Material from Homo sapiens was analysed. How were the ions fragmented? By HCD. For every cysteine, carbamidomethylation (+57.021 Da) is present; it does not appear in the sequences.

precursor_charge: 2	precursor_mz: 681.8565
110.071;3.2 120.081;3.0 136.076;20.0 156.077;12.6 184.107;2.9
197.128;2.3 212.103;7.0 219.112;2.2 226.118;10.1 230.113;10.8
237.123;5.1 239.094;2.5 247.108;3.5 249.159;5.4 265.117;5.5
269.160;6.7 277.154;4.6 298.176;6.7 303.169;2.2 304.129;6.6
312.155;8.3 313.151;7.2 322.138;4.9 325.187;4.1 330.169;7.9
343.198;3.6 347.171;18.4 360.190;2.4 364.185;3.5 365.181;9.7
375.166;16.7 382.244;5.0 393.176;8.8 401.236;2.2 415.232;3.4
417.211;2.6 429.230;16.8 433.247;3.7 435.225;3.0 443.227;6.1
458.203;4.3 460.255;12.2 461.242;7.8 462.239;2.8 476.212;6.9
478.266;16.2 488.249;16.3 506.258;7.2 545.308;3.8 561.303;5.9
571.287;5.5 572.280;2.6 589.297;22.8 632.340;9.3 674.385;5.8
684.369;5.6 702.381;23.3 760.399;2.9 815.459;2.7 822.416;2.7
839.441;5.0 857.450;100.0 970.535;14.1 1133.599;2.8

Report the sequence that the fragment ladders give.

For precursor m/z 681.8565 and charge 2+: neutral mass 1361.698 Da.

y ladder from the C-terminus, baseline water + proton = 19.018:
y1 156.077: +137.059 = H
y2 269.160: +113.083 = L/I
y3 382.244: +113.084 = L/I
y4 545.308: +163.064 = Y
y5 632.340: +87.032 = S
y6 760.399: +128.059 = Q
y7 857.450: +97.051 = P
y8 970.535: +113.085 = L/I
y9 1133.599: +163.064 = Y
Last y -> MH+ (whole peptide): 229.11 = a mass that would fit Q + T

b ions read from the N-terminal end; the starting point is a proton (1.007):
b ion 230.113: +229.106 = a mass that would fit Q + T
b ion 393.176: +163.063 = Y
b ion 506.258: +113.082 = L/I

Together the steps give <gap 229.106>YLPQSYLLH, with each open stretch written as its mass. Mass does not tell L from I, so L stands for either.

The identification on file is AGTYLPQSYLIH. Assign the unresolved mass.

229.106 Da is AGT, whose residues add up to 229.106.
Calculated mass 1361.698 Da; observed 1361.698 Da.

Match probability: 99%
Annotation: imm. H = 110.071, imm. Y = 136.076, y1 = 156.077, b3-H2O = 212.103, internal PQ = 226.118, b3 = 230.113, internal TY-CO = 237.123, internal TY-H2O = 247.108, internal YL-CO = 249.159, internal TY = 265.117, y2 = 269.160, internal YL = 277.154, internal GTY-H2O = 304.129, internal PQS = 313.151, internal GTY = 322.138, internal SYL = 364.185, a4 = 365.181, b4-H2O = 375.166, y3 = 382.244, b4 = 393.176, y7 2+ = 429.230, internal GTYL = 435.225, internal PQSY = 476.212, a5 = 478.266, b5-H2O = 488.249, b5 = 506.258, y4 = 545.308, internal PQSYL = 589.297, y5 = 632.340, internal PQSYLI = 702.381, y6 = 760.399, y7-H2O = 839.441, y7 = 857.450, y8 = 970.535, y9 = 1133.599